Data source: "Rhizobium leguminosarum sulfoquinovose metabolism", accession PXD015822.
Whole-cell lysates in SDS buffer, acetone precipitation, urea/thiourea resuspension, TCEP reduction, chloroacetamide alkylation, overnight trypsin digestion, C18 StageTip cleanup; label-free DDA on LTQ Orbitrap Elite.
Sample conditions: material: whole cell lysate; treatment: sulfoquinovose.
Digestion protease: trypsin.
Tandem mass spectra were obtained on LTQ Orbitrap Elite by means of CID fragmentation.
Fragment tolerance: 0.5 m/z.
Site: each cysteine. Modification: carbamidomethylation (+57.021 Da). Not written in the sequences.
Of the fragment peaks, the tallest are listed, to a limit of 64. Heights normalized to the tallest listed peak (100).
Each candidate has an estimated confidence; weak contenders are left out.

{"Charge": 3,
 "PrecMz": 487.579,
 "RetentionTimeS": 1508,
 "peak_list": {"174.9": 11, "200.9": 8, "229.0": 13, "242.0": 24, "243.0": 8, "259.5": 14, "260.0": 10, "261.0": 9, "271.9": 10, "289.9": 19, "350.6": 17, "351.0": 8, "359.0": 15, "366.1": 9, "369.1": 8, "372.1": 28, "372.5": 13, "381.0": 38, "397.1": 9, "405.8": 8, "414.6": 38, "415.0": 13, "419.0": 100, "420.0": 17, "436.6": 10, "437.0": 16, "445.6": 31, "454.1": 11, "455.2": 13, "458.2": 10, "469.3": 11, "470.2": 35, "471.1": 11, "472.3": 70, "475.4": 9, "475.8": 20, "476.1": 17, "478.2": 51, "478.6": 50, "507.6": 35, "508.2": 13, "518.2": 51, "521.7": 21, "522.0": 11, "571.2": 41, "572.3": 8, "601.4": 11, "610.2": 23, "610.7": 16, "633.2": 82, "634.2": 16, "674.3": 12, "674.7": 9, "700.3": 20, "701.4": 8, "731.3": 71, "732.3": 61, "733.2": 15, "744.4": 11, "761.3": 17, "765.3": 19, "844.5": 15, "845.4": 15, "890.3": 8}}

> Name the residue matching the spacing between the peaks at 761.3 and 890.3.
The residue mass of glutamate (E) is 129.0, which matches the gap of 129.0.

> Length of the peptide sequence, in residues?
A total of 12 residues.

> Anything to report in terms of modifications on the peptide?
None to report.

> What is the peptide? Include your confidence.
LKETVEQDVEDR
Estimated probability: 0.99
Could also be: n/a

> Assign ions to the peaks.
y1 174.9, y3-H2O²⁺ 200.9, b2 242.0, y2 289.9, b6²⁺ 350.6, y6²⁺ 381.0, b7-H2O²⁺ 405.8, b7²⁺ 414.6, y3 419.0, y3+i 420.0, y7²⁺ 445.6, b4-H2O 454.1, b8²⁺ or b4 472.3, y4 518.2, b9²⁺ 521.7, b5 571.2, b5+i 572.3, y10²⁺ 610.2, y5 633.2, y5+i 634.2, y11²⁺ 674.3, b6 700.3, b6+i 701.4, y6 761.3, y7 890.3